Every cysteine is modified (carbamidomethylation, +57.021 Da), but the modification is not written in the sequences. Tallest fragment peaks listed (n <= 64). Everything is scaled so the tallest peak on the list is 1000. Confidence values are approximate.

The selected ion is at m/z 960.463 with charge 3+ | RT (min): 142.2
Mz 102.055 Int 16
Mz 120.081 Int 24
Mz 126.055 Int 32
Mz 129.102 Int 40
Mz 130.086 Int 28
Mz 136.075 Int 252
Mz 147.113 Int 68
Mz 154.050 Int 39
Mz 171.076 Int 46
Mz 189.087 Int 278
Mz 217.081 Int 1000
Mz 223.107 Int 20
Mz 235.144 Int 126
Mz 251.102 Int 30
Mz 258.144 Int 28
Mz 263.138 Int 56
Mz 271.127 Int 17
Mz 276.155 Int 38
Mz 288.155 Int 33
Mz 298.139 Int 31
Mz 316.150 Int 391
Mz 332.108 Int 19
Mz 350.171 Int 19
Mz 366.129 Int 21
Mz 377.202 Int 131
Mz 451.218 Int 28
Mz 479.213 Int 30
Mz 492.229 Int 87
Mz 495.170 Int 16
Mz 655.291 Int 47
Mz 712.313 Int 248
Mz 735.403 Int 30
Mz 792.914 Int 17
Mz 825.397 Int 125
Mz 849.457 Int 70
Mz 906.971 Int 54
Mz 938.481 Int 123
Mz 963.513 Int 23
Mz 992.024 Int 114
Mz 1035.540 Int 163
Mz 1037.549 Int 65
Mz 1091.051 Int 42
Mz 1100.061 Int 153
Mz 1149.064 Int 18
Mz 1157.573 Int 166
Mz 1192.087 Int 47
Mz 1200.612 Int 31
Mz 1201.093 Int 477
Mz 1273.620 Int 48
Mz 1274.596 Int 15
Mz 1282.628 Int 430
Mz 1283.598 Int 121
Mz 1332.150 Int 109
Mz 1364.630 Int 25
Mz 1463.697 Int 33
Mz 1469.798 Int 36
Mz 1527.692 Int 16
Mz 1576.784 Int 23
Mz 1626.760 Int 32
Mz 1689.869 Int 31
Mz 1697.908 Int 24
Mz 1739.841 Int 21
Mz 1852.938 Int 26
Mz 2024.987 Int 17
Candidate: SEVYSDESGLDLDRLYVLLGYDTEK (prob. 0.99)
Modified residues: none | Chemical formula: C127H195N29O47 | Theoretical neutral mass: 2878.3760 Da | Intensity explained: 91% | From protein: AAEL014431-PA (AaeL_AAEL014431, Q16GC1) | Order taken from the database: S1-E2, R14-L15
Fragment matches: imm E (102.06), y1-H2O (129.10), y1-NH3 (130.09), imm Y (136.08), y1 (147.11), a2 (189.09), b2 (217.08), int YS-CO (223.11), int VY-CO (235.14), int YS (251.10), y2-H2O (258.14), int VY (263.14), y2 (276.16), a3 (288.16), b3-H2O (298.14), b3 (316.15), int SDE (332.11), int VYS (350.17), int YSD (366.13), y3 (377.20), a4 (451.22), b4 (479.21), y4 (492.23), int YSDE (495.17), y5 (655.29), y6 (712.31), y12++ (735.40), y13++ (792.91), y7 (825.40), y14++ (849.46), y15++ (906.97), y8 (938.48), y16++ (963.51), y17++ (992.02), y18++ (1035.54), y9 (1037.55), y19-H2O++ (1091.05), y19++ (1100.06), y20-NH3++ (1149.06), y20++ (1157.57), y21-H2O++ (1192.09), y10 (1200.61), y21++ (1201.09), y22-H2O++ (1273.62), y22++ (1282.63), y23++ (1332.15), y12 (1469.80), y14 (1697.91)

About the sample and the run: Organism(s): Aedes aegypti aegypti. Protease for the digest: trypsin. Which instrument? Q Exactive Plus.